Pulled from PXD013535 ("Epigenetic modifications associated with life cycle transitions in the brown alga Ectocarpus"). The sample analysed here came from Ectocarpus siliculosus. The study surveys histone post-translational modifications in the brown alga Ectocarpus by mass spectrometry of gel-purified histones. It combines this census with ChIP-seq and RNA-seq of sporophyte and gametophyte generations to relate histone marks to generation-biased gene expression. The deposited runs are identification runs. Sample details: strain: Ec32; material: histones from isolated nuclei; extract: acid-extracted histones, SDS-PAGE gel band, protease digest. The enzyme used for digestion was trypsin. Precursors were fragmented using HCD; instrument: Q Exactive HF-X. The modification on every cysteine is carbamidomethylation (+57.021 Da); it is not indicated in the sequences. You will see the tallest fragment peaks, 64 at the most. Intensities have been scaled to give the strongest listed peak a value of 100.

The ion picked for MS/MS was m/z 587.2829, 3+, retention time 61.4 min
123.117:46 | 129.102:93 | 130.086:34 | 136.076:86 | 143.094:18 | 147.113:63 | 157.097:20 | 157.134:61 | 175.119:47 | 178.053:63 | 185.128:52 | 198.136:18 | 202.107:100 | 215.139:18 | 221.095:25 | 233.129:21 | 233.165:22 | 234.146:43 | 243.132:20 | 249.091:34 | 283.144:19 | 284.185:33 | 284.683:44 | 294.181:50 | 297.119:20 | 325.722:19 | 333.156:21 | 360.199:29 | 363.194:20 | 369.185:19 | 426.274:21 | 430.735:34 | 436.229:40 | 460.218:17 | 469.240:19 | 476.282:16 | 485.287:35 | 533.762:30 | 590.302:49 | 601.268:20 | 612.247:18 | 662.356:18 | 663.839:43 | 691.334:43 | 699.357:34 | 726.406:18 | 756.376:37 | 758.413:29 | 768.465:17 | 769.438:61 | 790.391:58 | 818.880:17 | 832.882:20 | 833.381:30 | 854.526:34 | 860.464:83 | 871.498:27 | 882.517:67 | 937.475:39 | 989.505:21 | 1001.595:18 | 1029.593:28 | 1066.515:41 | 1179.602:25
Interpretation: M[Oxidation]TNAFLEFVGRDESK (prob. 0.99)
Molecular formula: C76H118N20O26S
Matched intensity: 30%
Annotation: 147.113 (y1+) | 234.146 (y2+) | 691.334 (y6+) | 937.475 (y8+) | 469.240 (y8++) | 1066.515 (y9+) | 533.762 (y9++) | 1179.602 (y10+) | 590.302 (y10++) | 663.839 (y11++) | 699.357 (y12++) | 756.376 (y13++) | 249.091 (b2+) | 129.102 (y1-H2O+) | 130.086 (y1-NH3+) | 221.095 (a2+) | 333.156 (internal-NAF)